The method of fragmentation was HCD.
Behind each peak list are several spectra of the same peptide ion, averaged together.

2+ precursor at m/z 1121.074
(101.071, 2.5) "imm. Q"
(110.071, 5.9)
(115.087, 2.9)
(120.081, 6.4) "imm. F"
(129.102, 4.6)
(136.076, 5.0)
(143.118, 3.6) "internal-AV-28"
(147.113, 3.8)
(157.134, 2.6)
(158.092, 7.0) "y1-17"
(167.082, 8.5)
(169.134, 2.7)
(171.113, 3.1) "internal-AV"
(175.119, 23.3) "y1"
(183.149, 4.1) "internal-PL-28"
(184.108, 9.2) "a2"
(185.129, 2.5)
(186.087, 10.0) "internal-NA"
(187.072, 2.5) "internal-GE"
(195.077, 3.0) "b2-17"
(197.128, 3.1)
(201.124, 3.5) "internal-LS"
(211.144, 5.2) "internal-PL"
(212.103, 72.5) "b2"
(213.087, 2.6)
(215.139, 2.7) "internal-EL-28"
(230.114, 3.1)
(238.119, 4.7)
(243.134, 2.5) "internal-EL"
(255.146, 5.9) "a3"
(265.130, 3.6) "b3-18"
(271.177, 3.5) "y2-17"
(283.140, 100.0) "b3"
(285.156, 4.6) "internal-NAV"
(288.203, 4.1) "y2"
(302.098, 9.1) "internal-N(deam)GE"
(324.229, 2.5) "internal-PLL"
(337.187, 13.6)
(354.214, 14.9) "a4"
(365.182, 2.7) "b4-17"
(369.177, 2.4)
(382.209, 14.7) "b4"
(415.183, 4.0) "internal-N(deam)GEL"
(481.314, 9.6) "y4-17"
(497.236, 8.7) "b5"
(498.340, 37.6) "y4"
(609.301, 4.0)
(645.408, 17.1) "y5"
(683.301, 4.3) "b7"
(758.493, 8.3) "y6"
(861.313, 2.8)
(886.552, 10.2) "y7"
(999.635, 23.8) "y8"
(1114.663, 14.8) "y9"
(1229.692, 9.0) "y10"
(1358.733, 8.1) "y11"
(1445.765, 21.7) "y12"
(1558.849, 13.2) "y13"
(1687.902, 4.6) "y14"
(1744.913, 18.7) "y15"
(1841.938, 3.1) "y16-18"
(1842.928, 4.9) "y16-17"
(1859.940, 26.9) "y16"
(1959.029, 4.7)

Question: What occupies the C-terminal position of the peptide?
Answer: R = arginine.

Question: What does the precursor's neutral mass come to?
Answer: Evaluating 2 × (m/z − 1.00728) gives 2240.133 Da.

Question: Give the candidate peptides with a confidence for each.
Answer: PNAVN(deam)GELSEDDIQLFPLLR 0.99

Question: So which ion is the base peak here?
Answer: The annotation at m/z 283.140 is b3, which stands for the first 3 residues (PNA), charge 1+.

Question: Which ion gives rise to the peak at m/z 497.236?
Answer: Identity of m/z 497.236: b5 - the first 5 residues (PNAVN), charge 1+.

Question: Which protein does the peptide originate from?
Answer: Glutaredoxin 2 (grxB, P0AC59), residues 161 to 180.